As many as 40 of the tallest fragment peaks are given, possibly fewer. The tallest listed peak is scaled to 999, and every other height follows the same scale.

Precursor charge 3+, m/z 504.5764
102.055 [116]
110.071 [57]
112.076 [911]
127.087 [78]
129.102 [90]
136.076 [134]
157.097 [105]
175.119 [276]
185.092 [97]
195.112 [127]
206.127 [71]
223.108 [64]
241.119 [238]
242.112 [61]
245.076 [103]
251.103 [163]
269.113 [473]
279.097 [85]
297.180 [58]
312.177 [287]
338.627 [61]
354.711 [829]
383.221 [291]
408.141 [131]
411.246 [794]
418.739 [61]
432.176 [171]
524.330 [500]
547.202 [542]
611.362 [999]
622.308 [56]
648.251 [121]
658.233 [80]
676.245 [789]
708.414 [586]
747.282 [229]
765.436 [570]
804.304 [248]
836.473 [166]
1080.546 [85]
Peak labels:
- y1+ +R, 175.119
- y2+ +H, 312.177
- y3+ +V, 411.246
- y3++, 206.127
- y4+ +I, 524.330
- y5+ +S, 611.362
- y6+ +P, 708.414
- y6++, 354.711
- y7+ +G, 765.436
- y7++, 383.221
- y8+ +A, 836.473
- y8++, 418.739
- y10+ +DE, 1080.546
- y11++ +Y, 622.308
- b2+ +(+42.01)-PE, 269.113
- b3+ +Y, 432.176
- b4+ +D, 547.202
- b5+ +E, 676.245
- b6+ +A, 747.282
- b7+ +G, 804.304
- y5-H2O++, 297.180
- b2-H2O+, 251.103
- b5-H2O+, 658.233
- a1+, 112.076
- a2+, 241.119
- a5+, 648.251
- internal PS-CO, 157.097
- internal PS, 185.092
- internal GPS, 242.112
- internal DE, 245.076
- internal YD, 279.097
- internal EYD, 408.141
- Imm-E, 102.055
- Imm-H, 110.071
- Imm-Y, 136.076
Putative peptide: (+42.01)-PEYDEAGPSIVHR
Confidence in the match: confident
Modifications: acetylation on the N-terminus; Molecular formula: C66H98N18O23; Precursor mass error: +1.4 ppm; Cleavages seen: 11 of 12; Organism: Homo sapiens

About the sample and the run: Sample origin: Homo sapiens. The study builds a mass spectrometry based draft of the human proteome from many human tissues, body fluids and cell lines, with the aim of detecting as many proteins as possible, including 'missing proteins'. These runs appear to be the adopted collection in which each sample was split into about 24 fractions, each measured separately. Protease for the digest: trypsin. Dissociation method: HCD.